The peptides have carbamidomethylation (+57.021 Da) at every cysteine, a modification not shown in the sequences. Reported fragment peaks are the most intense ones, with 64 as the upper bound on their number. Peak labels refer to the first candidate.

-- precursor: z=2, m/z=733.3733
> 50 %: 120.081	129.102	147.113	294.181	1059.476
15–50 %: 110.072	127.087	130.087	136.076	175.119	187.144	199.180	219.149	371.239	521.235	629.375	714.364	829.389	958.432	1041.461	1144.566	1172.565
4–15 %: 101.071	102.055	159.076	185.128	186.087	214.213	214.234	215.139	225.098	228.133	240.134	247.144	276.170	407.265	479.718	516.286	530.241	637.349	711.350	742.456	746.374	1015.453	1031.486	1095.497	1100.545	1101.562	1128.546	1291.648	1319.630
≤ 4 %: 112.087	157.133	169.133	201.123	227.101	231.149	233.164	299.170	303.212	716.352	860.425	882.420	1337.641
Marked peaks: 147.11 y1, 294.18 y2, 407.27 y3, 637.35 y5, 1095.50 y9, 215.14 b2, 371.24 b3, 714.36 b6, 829.39 b7, 958.43 b8, 479.72 b8++, 1059.48 b9, 530.24 b9++, 1172.57 b10, 1319.63 b11, 129.10 y1-H2O, 130.09 y1-NH3, 276.17 y2-H2O, 1041.46 b9-H2O, 521.24 b9-H2O++, 187.14 a2, 1031.49 a9, 1144.57 a10, 102.06 immonium E, 112.09 immonium R-NH3, 120.08 immonium F
Peptide: TIRPMDDETIFK
Posterior probability: 99%
Competing matches: none close
Modified residues: none | Molecular formula: C64H104N16O21S | Calculated mass: 1464.7283 Da | Share of listed intensity explained: 70% | Backbone bonds with an ion: 8 of 11 | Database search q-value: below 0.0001 | Protein's organism: Dreissena polymorpha | Observed mass: 1464.732 Da | Order not shown by the fragments: T1-I2, P4-D6

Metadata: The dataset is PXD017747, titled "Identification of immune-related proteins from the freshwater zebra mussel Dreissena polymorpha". Species of origin: Dreissena polymorpha. Hemolymph centrifuged into hemocytes (Tri-reagent extraction) and plasma (acetone precipitation); short SDS-PAGE migration, single band, trypsin digestion; nanoLC C18 90 min gradient, Q Exactive HF data-dependent Top20, spectral counting. Cleaved with trypsin. Data were collected on Q Exactive HF.